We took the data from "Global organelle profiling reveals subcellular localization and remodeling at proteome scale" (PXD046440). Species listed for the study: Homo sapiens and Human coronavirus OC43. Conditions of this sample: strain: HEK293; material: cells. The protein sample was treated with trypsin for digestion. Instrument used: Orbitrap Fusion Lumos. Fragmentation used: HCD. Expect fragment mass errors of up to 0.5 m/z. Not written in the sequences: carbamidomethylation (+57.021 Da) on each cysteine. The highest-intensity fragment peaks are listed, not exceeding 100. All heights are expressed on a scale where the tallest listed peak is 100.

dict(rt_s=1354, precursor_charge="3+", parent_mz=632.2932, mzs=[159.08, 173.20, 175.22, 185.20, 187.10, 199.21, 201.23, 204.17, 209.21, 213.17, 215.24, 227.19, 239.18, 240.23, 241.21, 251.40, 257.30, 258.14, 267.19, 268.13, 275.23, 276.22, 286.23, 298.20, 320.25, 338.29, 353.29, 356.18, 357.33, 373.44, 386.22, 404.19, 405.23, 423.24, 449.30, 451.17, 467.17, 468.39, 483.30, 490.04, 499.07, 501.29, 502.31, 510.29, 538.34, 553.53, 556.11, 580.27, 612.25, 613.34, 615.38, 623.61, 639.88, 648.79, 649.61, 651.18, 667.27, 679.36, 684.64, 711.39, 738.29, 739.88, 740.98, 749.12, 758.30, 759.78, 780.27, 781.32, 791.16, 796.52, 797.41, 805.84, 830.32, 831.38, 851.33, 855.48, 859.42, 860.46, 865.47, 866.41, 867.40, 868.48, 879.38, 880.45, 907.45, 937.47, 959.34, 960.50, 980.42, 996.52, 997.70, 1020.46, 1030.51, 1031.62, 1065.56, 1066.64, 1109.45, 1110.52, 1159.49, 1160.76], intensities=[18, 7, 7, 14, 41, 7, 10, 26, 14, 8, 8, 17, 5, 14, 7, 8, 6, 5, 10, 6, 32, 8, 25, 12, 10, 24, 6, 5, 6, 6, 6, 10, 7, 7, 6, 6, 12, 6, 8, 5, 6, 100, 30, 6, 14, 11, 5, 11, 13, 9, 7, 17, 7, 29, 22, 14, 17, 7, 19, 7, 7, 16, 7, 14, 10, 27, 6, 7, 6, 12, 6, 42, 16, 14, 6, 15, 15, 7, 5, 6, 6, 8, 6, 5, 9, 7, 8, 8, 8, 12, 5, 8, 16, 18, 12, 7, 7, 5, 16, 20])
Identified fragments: 159.08 [a2], 187.10 [b2], 204.17 [y2], 251.40 [y5 2+], 275.23 [y3], 286.23 [b3], 386.22 [y4-H2O], 404.19 [y4], 483.30 [y5-H2O], 501.29 [y5], 502.31 [y5 13C], 510.29 [b5-H2O], 580.27 [y11 2+], 648.79 [y12 2+], 684.64 [y13 2+], 739.88 [y14-H2O 2+], 749.12 [y14 2+], 796.52 [y15-H2O 2+], 805.84 [y15 2+], 830.32 [y8], 865.47 [b8], 959.34 [y9], 1030.51 [y10], 1065.56 [b10], 1066.64 [b10 13C], 1159.49 [y11]
Peptide matches:
- ADVLEAHEAEAEEPEAGK, probability 0.99
Calculated mass: 1893.8592 Da; Mass error: -0.8 ppm; Explained intensity: 43%; Cleavages seen: 13 of 17; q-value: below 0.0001; Protein's organism: Homo sapiens; Observed mass: 1893.858 Da; Residues the ladder does not order: A1-D2, A11-E13, G17-K18